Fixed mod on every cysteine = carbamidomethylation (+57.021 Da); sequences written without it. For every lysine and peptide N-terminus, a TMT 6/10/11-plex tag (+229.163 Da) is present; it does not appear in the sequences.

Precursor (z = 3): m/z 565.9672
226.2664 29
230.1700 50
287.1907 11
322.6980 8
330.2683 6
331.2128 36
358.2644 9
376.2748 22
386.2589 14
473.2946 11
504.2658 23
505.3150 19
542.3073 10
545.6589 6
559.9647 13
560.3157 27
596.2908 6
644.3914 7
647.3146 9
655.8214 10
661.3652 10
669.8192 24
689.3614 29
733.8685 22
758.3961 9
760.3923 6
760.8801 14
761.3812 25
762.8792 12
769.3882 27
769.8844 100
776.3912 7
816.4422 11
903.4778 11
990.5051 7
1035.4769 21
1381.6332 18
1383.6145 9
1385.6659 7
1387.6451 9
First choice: GVSSESSGDREK
Estimated confidence: almost certain
Also possible: n/a
Calculated monoisotopic mass: 1694.8841 Da
Precursor mass error: -2.5 ppm
Source protein: Splicing factor 3B subunit 2 (SF3B2, Q13435)
Species: Homo sapiens
Measured neutral mass: 1694.880 Da
Order taken from the database: S7-D9
Fragment annotation: 230.1700 is tag ion; 287.1907 is b1; 322.6980 is y3-NH3^2; 331.2128 is y3^2; 358.2644 is a2; 376.2748 is y1; 386.2589 is b2; 473.2946 is b3; 504.2658 is y7^2; 505.3150 is y2; 542.3073 is b4-H2O; 559.9647 is parent-H2O^3; 560.3157 is b4; 596.2908 is b10^2; 644.3914 is y3-NH3; 647.3146 is y10-NH3^2; 655.8214 is y10^2; 661.3652 is a5; 689.3614 is b5; 776.3912 is b6; 816.4422 is y5-NH3; 903.4778 is y6-NH3; 990.5051 is y7-NH3; 1035.4769 is b9

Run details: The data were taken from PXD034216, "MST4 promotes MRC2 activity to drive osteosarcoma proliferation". Sample organism: Homo sapiens. Recorded for this sample: strain: SaOS-2; material: osteosarcoma cells; tmt mix: MST4 overexpression and empty vector control, three replicates each. Peptides were generated by digestion with trypsin. Peptides were fragmented with HCD and the spectra were recorded on Orbitrap Fusion.